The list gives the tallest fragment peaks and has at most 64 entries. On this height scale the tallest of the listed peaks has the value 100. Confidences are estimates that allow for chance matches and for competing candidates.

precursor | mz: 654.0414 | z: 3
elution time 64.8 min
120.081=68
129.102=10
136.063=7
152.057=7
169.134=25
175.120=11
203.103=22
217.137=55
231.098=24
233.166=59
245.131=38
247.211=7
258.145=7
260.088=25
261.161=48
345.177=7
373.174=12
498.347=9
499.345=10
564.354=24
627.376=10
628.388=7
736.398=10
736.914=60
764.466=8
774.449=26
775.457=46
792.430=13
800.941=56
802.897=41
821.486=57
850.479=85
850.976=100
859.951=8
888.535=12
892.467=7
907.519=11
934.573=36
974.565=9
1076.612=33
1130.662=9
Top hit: FLVQGERPLAIGDYIIR
How sure: 90%
Mods: none; Elemental formula: C91H146N24O24; Precursor error: +4.2 ppm; Bond coverage: 7 of 16; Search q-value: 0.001; Taxon: Brucella abortus; Observed mass: 1959.102 Da; Residues whose order the peaks leave open: F1-L2, G5-R7, P8-I11, G12-D13, Y14-I16
Annotated peaks:
ion	m/z
y1 +R	175.120
y4 +YII	564.354
y6 +GD	736.398
y10	1130.662
y13^2 +GER	736.914
y14^2 +Q	800.941
y15^2 +V	850.479
b2 +FL	261.161
y14-NH3^2	792.430
a2	233.166
imm. F	120.081
y15^2 iso1	850.976

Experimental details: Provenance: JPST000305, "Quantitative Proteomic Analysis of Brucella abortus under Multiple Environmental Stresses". The material is from Brucella abortus. The proteins had been digested by trypsin. Acquisition was done on Q Exactive.